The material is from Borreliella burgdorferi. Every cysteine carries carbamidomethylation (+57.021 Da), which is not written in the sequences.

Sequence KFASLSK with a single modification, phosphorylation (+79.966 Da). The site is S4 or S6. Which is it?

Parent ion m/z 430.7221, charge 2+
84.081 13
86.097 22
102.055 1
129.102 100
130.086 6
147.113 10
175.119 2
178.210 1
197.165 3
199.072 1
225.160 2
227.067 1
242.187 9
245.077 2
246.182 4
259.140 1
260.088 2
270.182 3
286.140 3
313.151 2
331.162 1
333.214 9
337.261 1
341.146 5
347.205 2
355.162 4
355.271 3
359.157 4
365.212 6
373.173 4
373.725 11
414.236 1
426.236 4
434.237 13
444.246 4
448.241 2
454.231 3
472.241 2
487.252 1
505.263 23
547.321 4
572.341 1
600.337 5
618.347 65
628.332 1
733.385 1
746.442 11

Site: S6. Peptide: KFASLS(ph)K. The site that agrees with b4 at 434.237 and b5 at 547.321 is S6 and not S4.

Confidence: 0.98
Peak identities:
y1 147.11
b3 347.21
b4 434.24
b5 547.32
y1-H2O 129.10
y1-NH3 130.09
b2-NH3 259.14
Imm-K-NH3 84.08
Imm-L/I 86.10